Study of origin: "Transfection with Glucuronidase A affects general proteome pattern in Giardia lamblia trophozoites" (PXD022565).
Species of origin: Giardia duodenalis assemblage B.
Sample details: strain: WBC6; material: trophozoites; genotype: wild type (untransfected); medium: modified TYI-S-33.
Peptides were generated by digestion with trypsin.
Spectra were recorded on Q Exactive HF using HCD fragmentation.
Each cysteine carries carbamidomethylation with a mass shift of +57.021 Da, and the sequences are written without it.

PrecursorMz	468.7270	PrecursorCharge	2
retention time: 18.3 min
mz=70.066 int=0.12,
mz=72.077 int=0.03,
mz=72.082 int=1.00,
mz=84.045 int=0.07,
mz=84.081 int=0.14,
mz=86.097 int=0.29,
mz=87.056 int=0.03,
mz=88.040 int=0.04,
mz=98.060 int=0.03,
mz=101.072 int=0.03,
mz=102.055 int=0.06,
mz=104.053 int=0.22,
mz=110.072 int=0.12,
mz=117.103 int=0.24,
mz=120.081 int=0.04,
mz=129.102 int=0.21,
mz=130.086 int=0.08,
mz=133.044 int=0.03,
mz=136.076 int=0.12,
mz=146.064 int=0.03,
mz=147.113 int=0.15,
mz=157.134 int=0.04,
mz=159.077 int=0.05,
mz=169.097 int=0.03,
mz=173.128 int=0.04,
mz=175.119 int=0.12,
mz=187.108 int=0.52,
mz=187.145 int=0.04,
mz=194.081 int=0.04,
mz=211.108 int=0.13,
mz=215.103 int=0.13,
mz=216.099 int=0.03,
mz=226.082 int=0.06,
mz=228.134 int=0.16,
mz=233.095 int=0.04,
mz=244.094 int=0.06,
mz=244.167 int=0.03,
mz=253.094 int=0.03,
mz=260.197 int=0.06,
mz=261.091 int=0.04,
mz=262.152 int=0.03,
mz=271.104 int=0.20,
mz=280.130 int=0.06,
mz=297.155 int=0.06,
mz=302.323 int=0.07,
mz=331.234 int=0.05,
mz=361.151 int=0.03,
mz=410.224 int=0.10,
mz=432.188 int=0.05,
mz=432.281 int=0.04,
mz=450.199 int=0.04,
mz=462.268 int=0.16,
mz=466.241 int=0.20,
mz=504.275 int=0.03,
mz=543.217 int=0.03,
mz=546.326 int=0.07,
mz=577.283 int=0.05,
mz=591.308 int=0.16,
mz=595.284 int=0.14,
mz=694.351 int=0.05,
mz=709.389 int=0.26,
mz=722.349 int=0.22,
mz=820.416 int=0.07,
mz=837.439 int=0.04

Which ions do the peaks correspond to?
V immonium (72.082), E-H2O immonium (84.045), a1 (88.040), E immonium (102.055), M immonium (104.053), y1 (175.119), a2 (187.108), b2 (215.103), y4 (462.268), y5 (591.308), y6 (722.349)

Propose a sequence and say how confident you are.
DVMESTVR
Match confidence: very strong
Runners-up: -
Probably mixed in: VQYNTAIK, 2+, precursor 468.76. Ions: y1 (147.113), b2 (228.134), y2 (260.197), y3 (331.234), y4 (432.281), y5 (546.326), y6 (709.389)